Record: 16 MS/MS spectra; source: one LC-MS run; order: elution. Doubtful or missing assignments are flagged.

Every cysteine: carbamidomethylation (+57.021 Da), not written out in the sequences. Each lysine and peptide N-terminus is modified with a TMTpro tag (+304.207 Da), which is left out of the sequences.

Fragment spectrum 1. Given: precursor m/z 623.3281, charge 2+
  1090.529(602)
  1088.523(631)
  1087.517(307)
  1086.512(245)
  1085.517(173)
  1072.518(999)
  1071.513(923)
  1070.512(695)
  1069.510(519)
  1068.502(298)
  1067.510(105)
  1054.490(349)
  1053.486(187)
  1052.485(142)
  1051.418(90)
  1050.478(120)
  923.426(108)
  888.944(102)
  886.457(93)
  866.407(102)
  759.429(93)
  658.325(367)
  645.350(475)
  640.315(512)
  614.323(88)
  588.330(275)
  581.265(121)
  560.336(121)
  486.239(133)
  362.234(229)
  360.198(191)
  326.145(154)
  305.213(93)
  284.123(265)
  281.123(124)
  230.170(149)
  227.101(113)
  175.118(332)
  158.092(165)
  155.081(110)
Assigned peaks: 645.35 -> b4, 658.33 -> y6, 175.12 -> y1, 588.33 -> b3, 284.12 -> internal PEG, 362.23 -> b1, 360.20 -> y3, 158.09 -> y1-NH3, 560.34 -> a3, 866.41 -> y8-H2O, 305.21 -> tag ion, 886.46 -> b6, 614.32 -> p-H2O++
Shortlist:
1. GPEGP[Oxidation]QGQR | 70%

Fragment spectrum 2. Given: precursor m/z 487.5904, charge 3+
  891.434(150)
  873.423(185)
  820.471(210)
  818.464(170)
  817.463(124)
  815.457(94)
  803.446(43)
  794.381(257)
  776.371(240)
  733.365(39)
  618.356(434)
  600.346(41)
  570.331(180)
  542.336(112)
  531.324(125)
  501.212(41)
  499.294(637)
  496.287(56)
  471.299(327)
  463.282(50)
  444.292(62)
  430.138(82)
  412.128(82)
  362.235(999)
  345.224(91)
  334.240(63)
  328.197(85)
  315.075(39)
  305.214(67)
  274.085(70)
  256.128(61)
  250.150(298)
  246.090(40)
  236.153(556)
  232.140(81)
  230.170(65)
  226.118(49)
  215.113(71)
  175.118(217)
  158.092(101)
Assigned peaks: 362.24 -> b1, 499.29 -> b2, 618.36 -> y6, 471.30 -> a2, 250.15 -> b2++, 175.12 -> y1, 873.42 -> y8-H2O, 570.33 -> b3, 891.43 -> y8, 531.32 -> y5, 542.34 -> a3, 158.09 -> y1-NH3, 345.22 -> y3, 328.20 -> y3-NH3, 232.14 -> y2, 215.11 -> y2-NH3, 274.09 -> internal P[Oxidation]C, 305.21 -> tag ion, 334.24 -> a1, 444.29 -> y4, 600.35 -> y6-H2O, 246.09 -> internal P[Oxidation]C-CO
Shortlist:
1. GHAP[Oxidation]CSSVLGR | 75%

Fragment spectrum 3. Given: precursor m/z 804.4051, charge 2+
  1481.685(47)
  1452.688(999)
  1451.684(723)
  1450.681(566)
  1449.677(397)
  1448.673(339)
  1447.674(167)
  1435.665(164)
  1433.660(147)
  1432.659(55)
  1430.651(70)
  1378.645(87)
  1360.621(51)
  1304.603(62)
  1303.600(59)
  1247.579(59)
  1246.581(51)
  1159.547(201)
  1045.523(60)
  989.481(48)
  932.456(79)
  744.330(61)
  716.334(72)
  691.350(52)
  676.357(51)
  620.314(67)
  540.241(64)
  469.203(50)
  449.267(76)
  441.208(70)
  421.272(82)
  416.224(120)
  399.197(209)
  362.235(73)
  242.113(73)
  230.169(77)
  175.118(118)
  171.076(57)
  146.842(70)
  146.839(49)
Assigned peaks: 399.20 -> y4-NH3, 1159.55 -> y13, 416.22 -> y4, 175.12 -> y1, 421.27 -> a2, 932.46 -> y10, 449.27 -> b2, 362.24 -> b1, 242.11 -> internal P[Oxidation]GA, 620.31 -> y6, 1045.52 -> b10, 1247.58 -> y14 iso1, 691.35 -> y7, 1246.58 -> y14, 676.36 -> b5, 469.20 -> internal P[Oxidation]GGP[Oxidation]GA, 989.48 -> y11
Shortlist:
1. GSP[Oxidation]GGP[Oxidation]GAAGFP[Oxidation]GAR | 75%

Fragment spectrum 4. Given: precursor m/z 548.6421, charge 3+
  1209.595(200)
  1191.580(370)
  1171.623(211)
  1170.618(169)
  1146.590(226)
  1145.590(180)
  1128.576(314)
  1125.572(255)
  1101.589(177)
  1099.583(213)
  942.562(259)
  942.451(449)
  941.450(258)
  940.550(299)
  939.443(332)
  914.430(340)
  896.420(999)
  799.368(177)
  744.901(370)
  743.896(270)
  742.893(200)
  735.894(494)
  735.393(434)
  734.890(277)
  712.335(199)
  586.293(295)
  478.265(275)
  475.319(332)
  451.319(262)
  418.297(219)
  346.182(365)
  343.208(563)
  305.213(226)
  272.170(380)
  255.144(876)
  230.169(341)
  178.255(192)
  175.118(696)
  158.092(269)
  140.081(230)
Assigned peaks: 896.42 -> y9-H2O, 255.14 -> y2-NH3, 175.12 -> y1, 343.21 -> y3, 272.17 -> y2, 914.43 -> y9, 475.32 -> b2, 586.29 -> y6, 158.09 -> y1-NH3, 305.21 -> tag ion, 418.30 -> b1, 1209.60 -> y12-NH3
Shortlist:
1. LGVRP[Oxidation]SQGGEAPR | 65%

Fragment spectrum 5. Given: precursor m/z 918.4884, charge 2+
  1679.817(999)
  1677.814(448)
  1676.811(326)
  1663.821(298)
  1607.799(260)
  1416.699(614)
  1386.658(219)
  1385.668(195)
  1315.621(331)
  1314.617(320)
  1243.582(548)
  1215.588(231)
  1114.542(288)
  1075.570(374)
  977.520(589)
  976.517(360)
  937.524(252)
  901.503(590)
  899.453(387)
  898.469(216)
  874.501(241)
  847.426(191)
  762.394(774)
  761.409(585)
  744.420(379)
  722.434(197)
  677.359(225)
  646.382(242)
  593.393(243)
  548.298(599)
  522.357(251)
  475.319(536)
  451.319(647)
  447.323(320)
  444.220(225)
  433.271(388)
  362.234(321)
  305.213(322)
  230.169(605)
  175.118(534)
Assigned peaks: 762.39 -> b4, 451.32 -> y1, 548.30 -> b2, 1243.58 -> b8, 433.27 -> b1, 899.45 -> b5, 1315.62 -> b9 iso1, 305.21 -> tag ion, 1314.62 -> b9, 1114.54 -> b7, 937.52 -> y6, 522.36 -> y2, 593.39 -> y3, 1215.59 -> a8, 722.43 -> y4, 1385.67 -> b10
Shortlist:
1. QN[Deamidated]VDHSQEAAK | 65%
2. QNVDHSQ[Deamidated]EAAK | 25%
Positional isomers that this scan does not fully resolve.

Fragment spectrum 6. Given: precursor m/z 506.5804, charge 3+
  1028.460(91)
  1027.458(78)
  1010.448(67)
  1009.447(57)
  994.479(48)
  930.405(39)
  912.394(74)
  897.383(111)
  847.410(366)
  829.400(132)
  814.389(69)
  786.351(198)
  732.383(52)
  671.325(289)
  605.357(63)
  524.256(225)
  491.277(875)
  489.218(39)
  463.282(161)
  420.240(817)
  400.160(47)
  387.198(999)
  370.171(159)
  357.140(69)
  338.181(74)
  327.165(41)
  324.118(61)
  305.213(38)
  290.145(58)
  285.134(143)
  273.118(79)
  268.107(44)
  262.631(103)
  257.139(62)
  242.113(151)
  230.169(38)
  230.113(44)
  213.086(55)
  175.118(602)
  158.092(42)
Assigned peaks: 387.20 -> y3, 491.28 -> b2, 420.24 -> b1, 175.12 -> y1, 847.41 -> b5, 671.33 -> y5, 524.26 -> y4, 786.35 -> y6, 463.28 -> a2, 370.17 -> y3-NH3, 242.11 -> internal P[Oxidation]Q, 285.13 -> internal FH, 829.40 -> b5-H2O, 897.38 -> y7-NH3, 262.63 -> y4++, 1028.46 -> y8 iso1, 273.12 -> y2-NH3, 1027.46 -> y8, 357.14 -> internal P[Oxidation]QD, 1010.45 -> y8-H2O iso1, 257.14 -> internal FH-CO, 290.15 -> y2, 1009.45 -> y8-H2O, 213.09 -> internal PD, 732.38 -> b4, 994.48 -> b6, 400.16 -> internal DFH, 158.09 -> y1-NH3, 305.21 -> tag ion
Shortlist:
1. DAP[Oxidation]QDFHPDR | 75%

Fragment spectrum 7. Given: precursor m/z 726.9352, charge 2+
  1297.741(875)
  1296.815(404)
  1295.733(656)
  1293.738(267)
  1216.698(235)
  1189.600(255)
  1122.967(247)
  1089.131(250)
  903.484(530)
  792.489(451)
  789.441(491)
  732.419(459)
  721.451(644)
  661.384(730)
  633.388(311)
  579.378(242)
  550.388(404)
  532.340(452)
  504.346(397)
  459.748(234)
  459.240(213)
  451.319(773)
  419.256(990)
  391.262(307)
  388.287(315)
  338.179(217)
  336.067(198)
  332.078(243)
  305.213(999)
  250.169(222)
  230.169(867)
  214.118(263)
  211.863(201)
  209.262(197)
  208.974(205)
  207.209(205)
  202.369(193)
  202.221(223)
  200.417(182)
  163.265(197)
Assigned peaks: 305.21 -> tag ion, 419.26 -> b1, 451.32 -> y1, 661.38 -> b3, 721.45 -> y4, 903.48 -> b6, 789.44 -> b5, 732.42 -> b4, 532.34 -> b2, 792.49 -> y5, 550.39 -> y2, 504.35 -> a2, 633.39 -> a3, 391.26 -> a1, 214.12 -> internal NV
Shortlist:
1. NLEAGNVK | 99%
Specificity: one end was not made by the enzyme

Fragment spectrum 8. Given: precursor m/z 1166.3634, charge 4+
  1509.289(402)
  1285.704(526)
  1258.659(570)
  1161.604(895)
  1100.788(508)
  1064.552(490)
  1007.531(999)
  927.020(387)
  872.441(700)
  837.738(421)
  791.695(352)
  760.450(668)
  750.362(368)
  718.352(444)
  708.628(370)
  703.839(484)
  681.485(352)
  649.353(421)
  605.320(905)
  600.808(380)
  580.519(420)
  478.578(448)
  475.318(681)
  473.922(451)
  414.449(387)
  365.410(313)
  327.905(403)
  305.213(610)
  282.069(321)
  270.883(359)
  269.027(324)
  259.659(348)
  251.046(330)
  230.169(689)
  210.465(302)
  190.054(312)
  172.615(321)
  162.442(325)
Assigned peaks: 1007.53 -> y7, 1161.60 -> y9, 475.32 -> b2, 760.45 -> b5, 305.21 -> tag ion, 1258.66 -> y10, 1064.55 -> y8
Shortlist:
1. GLVGEP[Oxidation]GPAGSKGESGNKGEP[Oxidation]GSAGPQGPPGPSGEEGK | 30%

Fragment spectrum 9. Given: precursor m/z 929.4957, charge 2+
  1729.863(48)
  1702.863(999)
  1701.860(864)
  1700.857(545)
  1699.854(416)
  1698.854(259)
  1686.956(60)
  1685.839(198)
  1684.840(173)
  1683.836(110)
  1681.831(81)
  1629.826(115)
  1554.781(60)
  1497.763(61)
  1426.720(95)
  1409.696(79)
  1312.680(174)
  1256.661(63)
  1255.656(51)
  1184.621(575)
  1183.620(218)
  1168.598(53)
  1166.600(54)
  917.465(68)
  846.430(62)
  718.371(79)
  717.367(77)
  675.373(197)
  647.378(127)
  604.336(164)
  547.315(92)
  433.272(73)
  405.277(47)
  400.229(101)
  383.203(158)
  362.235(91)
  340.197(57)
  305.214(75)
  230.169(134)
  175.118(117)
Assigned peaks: 1183.62 -> y13, 675.37 -> b5, 604.34 -> b4, 383.20 -> y4-NH3, 647.38 -> a5, 175.12 -> y1, 400.23 -> y4, 547.32 -> b3, 362.24 -> b1, 717.37 -> y7, 305.21 -> tag ion, 433.27 -> b2, 1166.60 -> y13-NH3, 405.28 -> a2
Shortlist:
1. GANGAPGIAGAP[Oxidation]GFPGAR | 35%

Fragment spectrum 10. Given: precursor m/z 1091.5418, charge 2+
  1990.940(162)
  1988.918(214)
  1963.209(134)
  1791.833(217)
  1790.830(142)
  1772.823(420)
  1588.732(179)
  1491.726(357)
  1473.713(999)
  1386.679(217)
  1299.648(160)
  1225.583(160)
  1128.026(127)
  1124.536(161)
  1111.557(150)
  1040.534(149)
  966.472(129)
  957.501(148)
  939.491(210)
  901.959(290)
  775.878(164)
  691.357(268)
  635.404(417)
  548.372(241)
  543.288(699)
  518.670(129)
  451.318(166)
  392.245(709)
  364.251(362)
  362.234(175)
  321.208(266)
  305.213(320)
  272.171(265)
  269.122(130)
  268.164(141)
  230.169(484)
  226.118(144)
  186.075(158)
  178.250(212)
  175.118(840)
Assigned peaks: 1473.71 -> y14-H2O, 175.12 -> y1, 392.25 -> b1, 1772.82 -> y17-H2O, 364.25 -> a1, 1491.73 -> y14, 305.21 -> tag ion, 691.36 -> b4, 1386.68 -> y13-H2O, 1791.83 -> y17 iso1, 939.49 -> y8-H2O, 1588.73 -> y15-H2O, 1990.94 -> b17-NH3, 1124.54 -> b9, 1299.65 -> y12-H2O, 1225.58 -> b10, 1040.53 -> y9-H2O, 957.50 -> y8, 1790.83 -> y17, 966.47 -> b7
Shortlist:
1. SPSDSSTASTP[Oxidation]VAEQIER | 35%

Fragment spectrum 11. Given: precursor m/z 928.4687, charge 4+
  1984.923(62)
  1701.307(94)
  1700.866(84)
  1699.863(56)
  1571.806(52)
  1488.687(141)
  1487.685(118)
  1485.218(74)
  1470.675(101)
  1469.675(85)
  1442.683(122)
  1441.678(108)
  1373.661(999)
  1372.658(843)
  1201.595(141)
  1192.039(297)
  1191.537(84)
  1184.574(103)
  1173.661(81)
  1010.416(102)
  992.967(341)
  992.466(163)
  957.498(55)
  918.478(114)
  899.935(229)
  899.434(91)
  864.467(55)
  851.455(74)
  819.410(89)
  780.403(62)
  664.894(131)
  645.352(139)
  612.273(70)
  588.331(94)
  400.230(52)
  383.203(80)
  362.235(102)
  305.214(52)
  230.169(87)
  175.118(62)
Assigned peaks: 1373.66 -> y15 iso1, 1372.66 -> y15, 992.97 -> y21++ iso1, 1192.04 -> y25++ iso1, 899.94 -> y19++ iso1, 992.47 -> y21++, 1201.60 -> y13, 1488.69 -> y16 iso1, 645.35 -> b4, 664.89 -> b8++, 1487.69 -> y16, 918.48 -> y10, 1184.57 -> y13-NH3, 362.24 -> b1, 1470.68 -> y16-H2O iso1, 588.33 -> b3, 899.43 -> y19++, 819.41 -> y9, 1469.68 -> y16-H2O, 1191.54 -> y25++, 383.20 -> y4-NH3, 175.12 -> y1, 400.23 -> y4, 305.21 -> tag ion
Shortlist:
1. GPEGPPGKPGEDGEPGRN[Deamidated]GNPGEVGFAGSPGAR picked at isotope +1 | 70%
2. GPEGPPGKPGEDGEPGRNGN[Deamidated]PGEVGFAGSPGAR picked at isotope +1 | 15%

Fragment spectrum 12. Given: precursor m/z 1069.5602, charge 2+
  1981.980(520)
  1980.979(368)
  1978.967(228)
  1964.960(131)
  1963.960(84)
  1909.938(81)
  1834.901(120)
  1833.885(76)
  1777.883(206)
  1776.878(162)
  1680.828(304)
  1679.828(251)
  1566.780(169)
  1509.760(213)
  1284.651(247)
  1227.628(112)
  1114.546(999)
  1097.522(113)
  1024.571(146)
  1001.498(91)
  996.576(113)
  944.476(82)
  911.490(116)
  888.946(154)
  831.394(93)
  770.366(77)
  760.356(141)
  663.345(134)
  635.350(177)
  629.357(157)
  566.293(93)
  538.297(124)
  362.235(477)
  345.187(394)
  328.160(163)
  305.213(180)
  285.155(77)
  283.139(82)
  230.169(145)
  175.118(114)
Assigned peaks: 1114.55 -> y12, 362.24 -> b1, 345.19 -> y3, 1680.83 -> y18 iso1, 1679.83 -> y18, 1284.65 -> y14, 1509.76 -> y16, 1777.88 -> y19 iso1, 305.21 -> tag ion, 1566.78 -> y17, 328.16 -> y3-NH3, 1776.88 -> y19, 629.36 -> b4, 888.95 -> y19++, 1024.57 -> b8, 760.36 -> y8, 911.49 -> b7, 175.12 -> y1, 996.58 -> a8, 1097.52 -> y12-NH3, 1227.63 -> y13, 831.39 -> y9, 566.29 -> internal P[Oxidation]GPQGL, 1001.50 -> y11, 944.48 -> y10, 283.14 -> internal GPQ
Shortlist:
1. GPP[Oxidation]GPQGLP[Oxidation]GLAGTAGEP[Oxidation]GR | 75%

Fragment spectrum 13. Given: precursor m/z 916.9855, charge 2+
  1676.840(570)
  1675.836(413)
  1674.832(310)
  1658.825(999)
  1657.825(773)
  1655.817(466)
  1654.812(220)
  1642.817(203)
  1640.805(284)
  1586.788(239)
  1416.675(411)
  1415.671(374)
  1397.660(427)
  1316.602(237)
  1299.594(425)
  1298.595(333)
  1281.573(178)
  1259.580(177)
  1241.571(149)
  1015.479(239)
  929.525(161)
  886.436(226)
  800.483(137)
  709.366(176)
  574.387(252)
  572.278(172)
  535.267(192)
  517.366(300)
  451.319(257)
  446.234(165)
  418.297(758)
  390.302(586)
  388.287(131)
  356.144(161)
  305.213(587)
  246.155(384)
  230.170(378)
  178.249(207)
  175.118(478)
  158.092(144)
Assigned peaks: -
Shortlist: unidentified

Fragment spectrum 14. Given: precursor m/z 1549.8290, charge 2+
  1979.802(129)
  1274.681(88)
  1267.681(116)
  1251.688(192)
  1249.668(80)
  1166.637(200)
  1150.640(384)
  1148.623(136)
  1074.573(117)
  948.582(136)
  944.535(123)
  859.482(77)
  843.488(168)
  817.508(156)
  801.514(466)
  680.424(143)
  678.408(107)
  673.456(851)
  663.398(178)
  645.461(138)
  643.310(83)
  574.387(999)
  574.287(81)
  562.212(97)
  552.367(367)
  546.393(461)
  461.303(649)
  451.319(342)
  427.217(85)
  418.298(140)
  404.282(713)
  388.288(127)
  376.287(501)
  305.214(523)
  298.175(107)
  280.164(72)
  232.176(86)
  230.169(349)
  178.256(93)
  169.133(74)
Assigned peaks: -
Shortlist: unidentified

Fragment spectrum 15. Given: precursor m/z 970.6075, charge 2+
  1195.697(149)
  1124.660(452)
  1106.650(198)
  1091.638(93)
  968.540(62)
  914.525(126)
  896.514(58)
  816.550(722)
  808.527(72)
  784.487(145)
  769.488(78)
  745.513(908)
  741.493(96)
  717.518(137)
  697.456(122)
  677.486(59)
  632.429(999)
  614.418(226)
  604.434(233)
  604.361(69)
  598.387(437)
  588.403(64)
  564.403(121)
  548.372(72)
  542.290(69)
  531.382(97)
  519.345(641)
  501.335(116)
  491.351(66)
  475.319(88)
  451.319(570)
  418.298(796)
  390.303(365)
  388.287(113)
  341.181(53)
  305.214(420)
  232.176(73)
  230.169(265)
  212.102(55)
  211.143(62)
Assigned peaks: -
Shortlist: unidentified

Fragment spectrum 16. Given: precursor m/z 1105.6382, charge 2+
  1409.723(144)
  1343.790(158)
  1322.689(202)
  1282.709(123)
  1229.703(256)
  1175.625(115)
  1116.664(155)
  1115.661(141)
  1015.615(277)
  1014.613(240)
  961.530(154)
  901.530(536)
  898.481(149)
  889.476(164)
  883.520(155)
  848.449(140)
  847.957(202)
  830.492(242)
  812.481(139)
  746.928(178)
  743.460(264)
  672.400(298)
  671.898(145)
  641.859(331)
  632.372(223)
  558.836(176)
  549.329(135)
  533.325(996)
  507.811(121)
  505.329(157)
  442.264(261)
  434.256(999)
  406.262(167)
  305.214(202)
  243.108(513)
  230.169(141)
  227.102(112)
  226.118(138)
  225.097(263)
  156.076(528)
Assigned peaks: 434.26 -> b1, 533.33 -> b2, 901.53 -> b6, 156.08 -> y1, 243.11 -> y2, 1015.62 -> b7 iso1, 743.46 -> b4, 225.10 -> y2-H2O, 442.26 -> internal LTNI, 1229.70 -> b9, 830.49 -> b5, 1014.61 -> b7, 305.21 -> tag ion, 406.26 -> a1, 505.33 -> a2, 1116.66 -> b8 iso1, 883.52 -> b6-H2O, 1115.66 -> b8, 812.48 -> b5-H2O
Shortlist:
1. EVPLSALTNILSAQLISH | 99%
Specificity: one end was not made by the enzyme

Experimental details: Species sampled: Homo sapiens. Peptides were generated by digestion with trypsin.